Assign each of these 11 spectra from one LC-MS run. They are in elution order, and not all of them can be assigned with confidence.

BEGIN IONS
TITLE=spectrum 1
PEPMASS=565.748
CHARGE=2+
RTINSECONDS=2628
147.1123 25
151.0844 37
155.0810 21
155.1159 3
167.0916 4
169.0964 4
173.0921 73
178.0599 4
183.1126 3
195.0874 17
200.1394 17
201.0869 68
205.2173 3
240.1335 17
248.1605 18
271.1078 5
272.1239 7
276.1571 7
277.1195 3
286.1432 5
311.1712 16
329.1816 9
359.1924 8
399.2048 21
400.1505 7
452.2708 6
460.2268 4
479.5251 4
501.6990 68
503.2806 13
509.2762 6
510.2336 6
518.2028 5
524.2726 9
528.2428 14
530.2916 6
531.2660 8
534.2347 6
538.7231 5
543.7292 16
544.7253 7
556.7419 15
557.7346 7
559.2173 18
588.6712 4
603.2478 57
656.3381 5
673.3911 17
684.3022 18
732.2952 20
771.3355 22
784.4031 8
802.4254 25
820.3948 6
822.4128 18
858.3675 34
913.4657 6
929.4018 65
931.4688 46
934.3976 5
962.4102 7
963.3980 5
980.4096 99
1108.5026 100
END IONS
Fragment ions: 147.1123 -> y(1)+ +K | 248.1605 -> y(2)+ +T | 524.2726 -> y(4)+ +FE | 684.3022 -> y(5)+ +C(+57.02) | 771.3355 -> y(6)+ +S | 858.3675 -> y(7)+ +S | 929.4018 -> y(8)+ +A | 201.0869 -> b(2)+ +AE | 272.1239 -> b(3)+ +A | 359.1924 -> y(3)-H2O+ | 173.0921 -> a(2)+
Rank 1: AEASSC(+57.02)FETK isolated at M+1
Conf.: 90%
Could also be: none

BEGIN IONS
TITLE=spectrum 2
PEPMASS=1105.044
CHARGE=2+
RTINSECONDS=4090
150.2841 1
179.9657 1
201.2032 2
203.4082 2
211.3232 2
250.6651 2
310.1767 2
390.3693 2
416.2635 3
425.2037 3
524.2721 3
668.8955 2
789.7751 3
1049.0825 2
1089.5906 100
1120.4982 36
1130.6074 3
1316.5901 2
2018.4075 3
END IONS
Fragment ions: none made
Rank 1: not identified

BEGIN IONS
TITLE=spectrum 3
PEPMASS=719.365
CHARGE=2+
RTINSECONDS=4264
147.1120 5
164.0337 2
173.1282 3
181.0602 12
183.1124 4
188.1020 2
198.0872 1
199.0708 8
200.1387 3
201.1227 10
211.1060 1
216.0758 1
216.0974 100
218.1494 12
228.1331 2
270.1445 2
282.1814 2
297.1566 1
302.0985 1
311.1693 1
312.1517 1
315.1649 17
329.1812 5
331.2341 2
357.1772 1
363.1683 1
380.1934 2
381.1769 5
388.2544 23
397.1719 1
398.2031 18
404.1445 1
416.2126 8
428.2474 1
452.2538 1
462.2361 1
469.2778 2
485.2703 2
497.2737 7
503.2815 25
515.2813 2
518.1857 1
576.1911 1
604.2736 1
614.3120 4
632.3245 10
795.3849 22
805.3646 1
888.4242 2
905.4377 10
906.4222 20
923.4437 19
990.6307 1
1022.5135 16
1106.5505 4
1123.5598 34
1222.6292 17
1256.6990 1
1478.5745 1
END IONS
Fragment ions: none made
Rank 1: unassigned

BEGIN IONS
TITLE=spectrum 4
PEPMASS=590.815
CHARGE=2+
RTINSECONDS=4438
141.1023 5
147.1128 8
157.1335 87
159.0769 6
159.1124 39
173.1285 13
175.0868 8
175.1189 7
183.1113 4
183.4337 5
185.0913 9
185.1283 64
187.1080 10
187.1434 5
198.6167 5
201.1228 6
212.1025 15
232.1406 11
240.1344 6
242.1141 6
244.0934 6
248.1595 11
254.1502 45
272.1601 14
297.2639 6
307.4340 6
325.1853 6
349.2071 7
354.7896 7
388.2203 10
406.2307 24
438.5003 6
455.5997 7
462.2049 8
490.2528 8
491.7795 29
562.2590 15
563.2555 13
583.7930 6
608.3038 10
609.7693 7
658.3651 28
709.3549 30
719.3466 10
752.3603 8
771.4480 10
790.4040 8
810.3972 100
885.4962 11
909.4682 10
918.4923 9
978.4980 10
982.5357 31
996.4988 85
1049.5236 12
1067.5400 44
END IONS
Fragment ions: none made
Rank 1: none found

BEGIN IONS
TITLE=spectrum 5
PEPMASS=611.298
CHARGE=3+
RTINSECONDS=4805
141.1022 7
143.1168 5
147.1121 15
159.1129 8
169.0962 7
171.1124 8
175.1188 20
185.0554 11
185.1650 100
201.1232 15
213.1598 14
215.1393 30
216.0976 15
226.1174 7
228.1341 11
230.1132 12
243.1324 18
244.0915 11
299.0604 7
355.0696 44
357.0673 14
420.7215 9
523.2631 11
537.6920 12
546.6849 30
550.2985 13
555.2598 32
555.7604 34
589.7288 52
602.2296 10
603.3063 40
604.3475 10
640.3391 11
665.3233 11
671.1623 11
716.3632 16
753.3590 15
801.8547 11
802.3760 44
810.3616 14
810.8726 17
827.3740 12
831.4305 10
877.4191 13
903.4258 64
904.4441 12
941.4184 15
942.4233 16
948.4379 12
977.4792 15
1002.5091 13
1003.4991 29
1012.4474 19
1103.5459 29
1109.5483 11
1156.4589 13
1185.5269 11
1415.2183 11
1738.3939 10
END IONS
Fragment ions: none made
Rank 1: no reliable match

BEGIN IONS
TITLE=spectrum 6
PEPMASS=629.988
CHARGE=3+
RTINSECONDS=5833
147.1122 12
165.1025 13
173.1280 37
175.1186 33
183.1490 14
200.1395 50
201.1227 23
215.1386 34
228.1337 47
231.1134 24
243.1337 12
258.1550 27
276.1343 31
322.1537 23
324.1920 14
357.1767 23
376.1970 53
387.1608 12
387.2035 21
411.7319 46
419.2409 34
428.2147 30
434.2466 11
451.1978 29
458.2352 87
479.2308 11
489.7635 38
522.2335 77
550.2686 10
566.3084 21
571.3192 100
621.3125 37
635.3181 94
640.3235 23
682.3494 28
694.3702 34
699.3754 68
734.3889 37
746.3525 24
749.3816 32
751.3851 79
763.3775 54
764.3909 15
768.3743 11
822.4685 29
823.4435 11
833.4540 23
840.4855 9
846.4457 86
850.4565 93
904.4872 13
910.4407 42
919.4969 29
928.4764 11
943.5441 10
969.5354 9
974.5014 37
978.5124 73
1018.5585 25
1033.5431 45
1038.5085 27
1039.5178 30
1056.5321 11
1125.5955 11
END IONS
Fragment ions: none made
Rank 1: unidentified

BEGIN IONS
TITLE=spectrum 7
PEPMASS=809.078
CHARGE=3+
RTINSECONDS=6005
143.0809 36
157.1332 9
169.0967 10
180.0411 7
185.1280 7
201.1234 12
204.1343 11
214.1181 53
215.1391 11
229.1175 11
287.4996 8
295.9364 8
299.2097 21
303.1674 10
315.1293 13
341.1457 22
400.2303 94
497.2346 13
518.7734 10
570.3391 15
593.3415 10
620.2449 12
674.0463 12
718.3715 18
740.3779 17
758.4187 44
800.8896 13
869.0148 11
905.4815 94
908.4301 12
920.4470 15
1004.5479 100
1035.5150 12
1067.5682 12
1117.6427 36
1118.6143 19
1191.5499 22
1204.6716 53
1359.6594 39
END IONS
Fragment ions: none made
Rank 1: unidentified
Seems to contain ions of: VEGQSIVFSTAVPAGR (2+, m/z 809.44): 229.1175 -> b(2)+ | 400.2303 -> y(4)+ | 570.3391 -> y(6)+ | 758.4187 -> y(8)+ | 905.4815 -> y(9)+ | 1004.5479 -> y(10)+ | 1117.6427 -> y(11)+ | 1204.6716 -> y(12)+

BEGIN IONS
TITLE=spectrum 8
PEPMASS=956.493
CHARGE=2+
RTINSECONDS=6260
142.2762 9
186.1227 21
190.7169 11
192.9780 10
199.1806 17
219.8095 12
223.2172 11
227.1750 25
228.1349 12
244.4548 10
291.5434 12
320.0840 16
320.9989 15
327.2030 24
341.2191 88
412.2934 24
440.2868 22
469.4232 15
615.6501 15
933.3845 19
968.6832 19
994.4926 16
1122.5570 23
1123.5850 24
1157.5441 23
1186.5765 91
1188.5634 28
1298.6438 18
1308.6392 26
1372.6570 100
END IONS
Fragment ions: none made
Rank 1: no confident match

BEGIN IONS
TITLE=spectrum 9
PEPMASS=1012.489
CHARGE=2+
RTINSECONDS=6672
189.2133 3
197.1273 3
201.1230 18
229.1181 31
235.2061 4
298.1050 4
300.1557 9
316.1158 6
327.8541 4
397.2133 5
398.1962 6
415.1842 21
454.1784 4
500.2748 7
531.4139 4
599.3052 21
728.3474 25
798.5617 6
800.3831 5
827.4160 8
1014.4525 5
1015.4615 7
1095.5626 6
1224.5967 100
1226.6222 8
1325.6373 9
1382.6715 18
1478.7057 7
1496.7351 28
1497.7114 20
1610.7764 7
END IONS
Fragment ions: 1496.7351 -> y(13)+ | 229.1181 -> b(2)+ +VE | 300.1557 -> b(3)+ +A | 415.1842 -> b(4)+ +D | 1478.7057 -> y(13)-H2O+ | 201.1230 -> a(2)+ | 298.1050 -> int. EAD-H2O | 316.1158 -> int. EAD
Rank 1: VEADLSSEFTAEELDQLK
Conf.: 60%
Could also be: none

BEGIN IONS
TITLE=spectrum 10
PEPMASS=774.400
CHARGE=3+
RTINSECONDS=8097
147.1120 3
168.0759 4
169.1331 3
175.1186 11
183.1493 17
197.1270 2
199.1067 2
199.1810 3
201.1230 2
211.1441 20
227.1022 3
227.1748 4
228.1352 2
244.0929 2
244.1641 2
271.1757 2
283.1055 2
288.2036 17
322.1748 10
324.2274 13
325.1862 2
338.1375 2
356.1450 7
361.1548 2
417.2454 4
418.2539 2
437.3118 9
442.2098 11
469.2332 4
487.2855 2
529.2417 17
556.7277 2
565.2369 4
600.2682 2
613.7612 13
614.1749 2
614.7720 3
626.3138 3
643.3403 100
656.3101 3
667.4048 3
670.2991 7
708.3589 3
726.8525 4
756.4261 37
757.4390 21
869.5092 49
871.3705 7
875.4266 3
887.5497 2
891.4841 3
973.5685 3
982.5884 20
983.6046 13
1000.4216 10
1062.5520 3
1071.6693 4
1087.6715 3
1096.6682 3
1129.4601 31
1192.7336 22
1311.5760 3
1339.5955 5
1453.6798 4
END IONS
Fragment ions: none made
Rank 1: none found

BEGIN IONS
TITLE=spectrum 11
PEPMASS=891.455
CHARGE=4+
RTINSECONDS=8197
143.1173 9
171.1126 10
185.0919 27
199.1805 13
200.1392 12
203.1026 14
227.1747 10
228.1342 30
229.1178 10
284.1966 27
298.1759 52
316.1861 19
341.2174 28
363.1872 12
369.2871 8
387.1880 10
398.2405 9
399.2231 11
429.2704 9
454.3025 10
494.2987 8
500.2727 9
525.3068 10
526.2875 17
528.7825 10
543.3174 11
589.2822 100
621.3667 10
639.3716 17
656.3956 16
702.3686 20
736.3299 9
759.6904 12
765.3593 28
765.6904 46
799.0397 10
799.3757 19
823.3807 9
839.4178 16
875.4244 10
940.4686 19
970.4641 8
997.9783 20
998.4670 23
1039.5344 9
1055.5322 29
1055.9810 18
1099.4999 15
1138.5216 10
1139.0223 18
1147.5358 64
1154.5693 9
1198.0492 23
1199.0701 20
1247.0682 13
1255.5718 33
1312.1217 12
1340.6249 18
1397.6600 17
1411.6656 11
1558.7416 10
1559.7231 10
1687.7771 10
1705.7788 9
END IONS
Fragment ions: none made
Rank 1: no peptide assigned

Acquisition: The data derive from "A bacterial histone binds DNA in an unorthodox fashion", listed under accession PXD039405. Recorded for this sample: organism: Bdellovibrio bacteriovorus; material: cells; extract: whole cell extract; method: Q Exactive, HCD, 120 min gradient. Digest: trypsin. Tandem mass spectra were obtained by HCD.